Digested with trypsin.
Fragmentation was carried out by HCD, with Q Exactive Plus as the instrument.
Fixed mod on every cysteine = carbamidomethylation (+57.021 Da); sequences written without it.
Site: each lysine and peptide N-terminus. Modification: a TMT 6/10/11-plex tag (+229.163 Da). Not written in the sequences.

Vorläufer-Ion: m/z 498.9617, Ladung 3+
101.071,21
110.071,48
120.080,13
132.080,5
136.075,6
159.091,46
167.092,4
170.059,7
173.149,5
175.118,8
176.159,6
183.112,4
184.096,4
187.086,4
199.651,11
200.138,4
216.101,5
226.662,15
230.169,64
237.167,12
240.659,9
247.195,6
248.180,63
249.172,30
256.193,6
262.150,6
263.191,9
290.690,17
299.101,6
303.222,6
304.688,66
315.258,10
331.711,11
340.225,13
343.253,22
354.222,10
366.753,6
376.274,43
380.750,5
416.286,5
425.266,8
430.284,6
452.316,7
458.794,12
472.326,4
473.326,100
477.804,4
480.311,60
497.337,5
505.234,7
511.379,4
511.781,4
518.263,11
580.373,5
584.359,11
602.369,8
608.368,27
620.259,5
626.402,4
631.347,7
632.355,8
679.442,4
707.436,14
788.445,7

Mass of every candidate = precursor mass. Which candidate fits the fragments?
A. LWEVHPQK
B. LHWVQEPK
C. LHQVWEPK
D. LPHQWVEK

Choice C, LHQVWEPK. Match counts for b and y ions: 2 for A, 8 for B, 13 for C and 2 for D.

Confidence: secure, 99%
Peak annotations: 473.326 y2 | 304.688 b3++ | 230.169 cleaved tag | 480.311 b2 | 110.071 imm(H) | 159.091 imm(W) | 376.274 y1 | 608.368 b3 | 343.253 b1 | 101.071 imm(Q) | 707.436 b4 | 237.167 y2++ | 584.359 y3-H2O | 315.258 a1 | 354.222 b4++ | 240.659 b2++ | 602.369 y3 | 452.316 a2 | 788.445 y4 | 580.373 a3 | 511.781 b6++ | 679.442 a4